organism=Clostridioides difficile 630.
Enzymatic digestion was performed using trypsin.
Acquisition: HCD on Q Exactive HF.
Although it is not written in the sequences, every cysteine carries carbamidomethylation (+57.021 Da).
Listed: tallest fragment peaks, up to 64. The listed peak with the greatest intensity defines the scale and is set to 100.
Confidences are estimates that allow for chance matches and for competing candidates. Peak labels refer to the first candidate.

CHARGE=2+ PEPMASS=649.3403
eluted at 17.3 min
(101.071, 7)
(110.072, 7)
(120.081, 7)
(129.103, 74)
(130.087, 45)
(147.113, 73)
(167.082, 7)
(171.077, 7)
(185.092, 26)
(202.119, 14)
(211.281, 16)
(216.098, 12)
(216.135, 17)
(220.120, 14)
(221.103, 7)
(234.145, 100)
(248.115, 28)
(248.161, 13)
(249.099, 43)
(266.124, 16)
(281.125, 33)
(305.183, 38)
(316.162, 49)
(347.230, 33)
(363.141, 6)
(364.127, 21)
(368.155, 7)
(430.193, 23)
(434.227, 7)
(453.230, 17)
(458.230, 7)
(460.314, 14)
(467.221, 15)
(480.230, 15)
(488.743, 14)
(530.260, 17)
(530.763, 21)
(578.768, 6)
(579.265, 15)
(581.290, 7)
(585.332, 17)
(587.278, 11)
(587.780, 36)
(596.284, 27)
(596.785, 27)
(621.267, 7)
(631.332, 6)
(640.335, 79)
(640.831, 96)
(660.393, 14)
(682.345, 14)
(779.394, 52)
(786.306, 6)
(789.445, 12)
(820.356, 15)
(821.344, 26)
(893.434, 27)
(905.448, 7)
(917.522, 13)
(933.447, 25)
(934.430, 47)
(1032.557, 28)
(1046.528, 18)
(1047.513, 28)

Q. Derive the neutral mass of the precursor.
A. 1296.666 Da, found by subtracting 1.00728 from the m/z and multiplying the difference by 2.

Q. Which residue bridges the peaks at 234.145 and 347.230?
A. The residue mass of leucine or isoleucine (L/I) is 113.084, which matches the gap of 113.085.

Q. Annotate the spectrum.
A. 147.11 y1 +K, 234.15 y2 +S, 347.23 y3 +I, 460.31 y4 +I, 660.39 y6 +AE, 1032.56 y9 +DKE, 266.12 b2 +QH, 129.10 y1-H2O, 130.09 y1-NH3, 216.14 y2-H2O, 248.12 b2-H2O, 249.10 b2-NH3, 363.14 b3-H2O, 364.13 b3-NH3, 621.27 b5-NH3, 820.36 b7-H2O, 821.34 b7-NH3, 933.45 b8-H2O, 934.43 b8-NH3, 467.22 b8-H2O(2+), 1046.53 b9-H2O, 1047.51 b9-NH3, 101.07 a1, 640.34 prec-H2O(2+), 640.83 prec-NH3(2+), 110.07 imm(H)

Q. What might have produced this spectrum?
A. QHDKEAEIISK (confidence 99%)

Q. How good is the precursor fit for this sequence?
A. Compared with the calculated m/z (649.3410), the error amounts to -1.0 ppm.

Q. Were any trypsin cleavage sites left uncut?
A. 1: after K4.

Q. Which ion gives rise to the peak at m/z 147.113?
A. For m/z 147.113, the assignment is y1: the last residue (K), charge 1+.